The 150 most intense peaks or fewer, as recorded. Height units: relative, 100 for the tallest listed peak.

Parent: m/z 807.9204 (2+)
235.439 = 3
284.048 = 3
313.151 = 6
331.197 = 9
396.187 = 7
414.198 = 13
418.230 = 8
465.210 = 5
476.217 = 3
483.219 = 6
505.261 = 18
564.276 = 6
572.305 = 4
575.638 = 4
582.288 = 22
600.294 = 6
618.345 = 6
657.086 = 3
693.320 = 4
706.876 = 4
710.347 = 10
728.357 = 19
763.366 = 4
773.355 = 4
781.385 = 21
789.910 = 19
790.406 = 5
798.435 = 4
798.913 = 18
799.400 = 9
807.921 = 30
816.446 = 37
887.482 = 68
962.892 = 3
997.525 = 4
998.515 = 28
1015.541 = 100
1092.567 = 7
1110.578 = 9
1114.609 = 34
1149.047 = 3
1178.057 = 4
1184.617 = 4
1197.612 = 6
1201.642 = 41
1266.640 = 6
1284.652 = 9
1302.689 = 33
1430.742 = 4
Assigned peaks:
mz,ion
331.197,y3+
418.230,y4+
505.261,y5+
618.345,y6+
816.446,y8+
887.482,y9+
1015.541,y10+
1114.609,y11+
1201.642,y12+
1302.689,y13+
1430.742,y15+
313.151,b4+
414.198,b5+
600.294,b7+
728.357,b8+
799.400,b9+
1110.578,b12+
1197.612,b13+
1284.652,b14+
798.435,y8-H2O+
997.525,y10-H2O+
998.515,y10-NH3+
1184.617,y12-NH3+
706.876,y15-H2O++
396.187,b5-H2O+
483.219,b6-H2O+
582.288,b7-H2O+
710.347,b8-H2O+
781.385,b9-H2O+
1092.567,b12-H2O+
1266.640,b14-H2O+
572.305,a7+
798.913,p-H2O++
807.921,p++
Putative IDs:
1. PSGATSVQAPTISSPSK - almost certain, 99%
PTMs: none
Molecular formula: C68H115N19O26
Precursor mass error: +0.1 ppm
Intensity explained: 89%
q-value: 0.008
Protein: Copper-containing nitrite reductase (NVIE_019250, A0A060HHW1)
Location: 338-354
Termini: one end was not made by the enzyme

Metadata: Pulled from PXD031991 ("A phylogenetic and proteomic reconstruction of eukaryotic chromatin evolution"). Sample details: organism: Acanthamoeba castellanii; extract: acid-extracted histones. Digestion enzyme: trypsin. Precursors were fragmented using CID; instrument: Orbitrap Fusion Lumos.